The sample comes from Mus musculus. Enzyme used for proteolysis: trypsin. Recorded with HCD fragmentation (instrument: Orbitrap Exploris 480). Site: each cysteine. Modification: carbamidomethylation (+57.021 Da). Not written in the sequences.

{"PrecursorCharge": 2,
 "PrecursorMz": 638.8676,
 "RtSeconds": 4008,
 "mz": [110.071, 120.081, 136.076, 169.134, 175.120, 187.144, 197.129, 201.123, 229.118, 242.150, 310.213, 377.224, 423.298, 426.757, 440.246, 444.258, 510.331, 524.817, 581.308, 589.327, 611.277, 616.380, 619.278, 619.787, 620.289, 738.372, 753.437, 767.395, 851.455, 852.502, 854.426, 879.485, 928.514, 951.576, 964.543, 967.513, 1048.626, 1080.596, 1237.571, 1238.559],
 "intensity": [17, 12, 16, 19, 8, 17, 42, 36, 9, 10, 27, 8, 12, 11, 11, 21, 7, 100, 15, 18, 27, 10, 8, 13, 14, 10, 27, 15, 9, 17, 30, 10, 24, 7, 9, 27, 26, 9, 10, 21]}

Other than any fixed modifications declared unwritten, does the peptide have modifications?
No modification to report.

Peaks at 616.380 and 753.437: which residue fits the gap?
The step is 137.057; histidine (H) has residue mass 137.059 and matches it.

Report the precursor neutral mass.
1275.721 Da, which is the difference m/z − 1.00728 multiplied by 2.

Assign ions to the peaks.
175.12 = y1 | 616.38 = y5 | 753.44 = y6 | 377.22 = y6++ | 852.50 = y7 | 426.76 = y7++ | 951.58 = y8 | 1048.63 = y9 | 524.82 = y9++ | 229.12 = b2 | 201.12 = a2 | 310.21 = int. IPV | 110.07 = imm H

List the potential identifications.
DIPVVHQLLSR
Est. probability: 90%

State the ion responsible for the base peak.
m/z 524.817 is labelled y9++, which refers to the last 9 residues (PVVHQLLSR), charge 2+.